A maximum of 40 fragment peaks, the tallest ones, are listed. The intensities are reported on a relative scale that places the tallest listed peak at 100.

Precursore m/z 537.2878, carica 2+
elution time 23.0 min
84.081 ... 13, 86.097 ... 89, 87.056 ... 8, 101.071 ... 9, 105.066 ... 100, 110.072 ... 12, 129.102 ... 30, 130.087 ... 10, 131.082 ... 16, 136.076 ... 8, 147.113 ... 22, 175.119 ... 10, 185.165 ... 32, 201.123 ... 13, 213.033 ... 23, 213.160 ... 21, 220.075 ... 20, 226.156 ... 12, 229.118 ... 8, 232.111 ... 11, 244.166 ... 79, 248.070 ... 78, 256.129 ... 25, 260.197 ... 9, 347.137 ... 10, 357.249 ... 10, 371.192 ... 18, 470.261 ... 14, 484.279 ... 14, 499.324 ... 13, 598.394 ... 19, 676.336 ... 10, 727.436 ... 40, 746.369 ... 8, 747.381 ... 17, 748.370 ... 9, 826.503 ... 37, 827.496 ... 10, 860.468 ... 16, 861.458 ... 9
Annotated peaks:
Imm-K-17: 84.081
Imm-L/I: 86.097
y1-18: 129.102
y1-17: 130.087
y1: 147.113
VE-28 internal: 201.123
a2: 220.075
y2-18: 226.156
VE internal: 229.118
y2: 244.166
b2: 248.070
b3: 347.137
y3: 357.249
EVAA internal: 371.192
y5: 499.324
y6: 598.394
y7: 727.436
y8: 826.503
Peptide candidates:
1. SC[Carbamidomethyl]VEVAALPK, 0.99
Mass error: +2.2 ppm; Share of listed intensity explained: 57%; Protein's organism: Anaerostipes caccae; Stretches of unproven order: S1-C2

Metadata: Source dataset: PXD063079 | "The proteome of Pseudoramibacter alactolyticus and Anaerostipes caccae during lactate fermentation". The study covers Anaerostipes caccae and Pseudoramibacter alactolyticus. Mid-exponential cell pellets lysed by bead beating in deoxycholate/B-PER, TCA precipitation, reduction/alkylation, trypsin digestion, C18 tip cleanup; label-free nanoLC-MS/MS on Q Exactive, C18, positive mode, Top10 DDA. Sample details: material: cells; time: mid-exponential phase. Proteins were digested with trypsin. Which instrument and fragmentation? Q Exactive and HCD.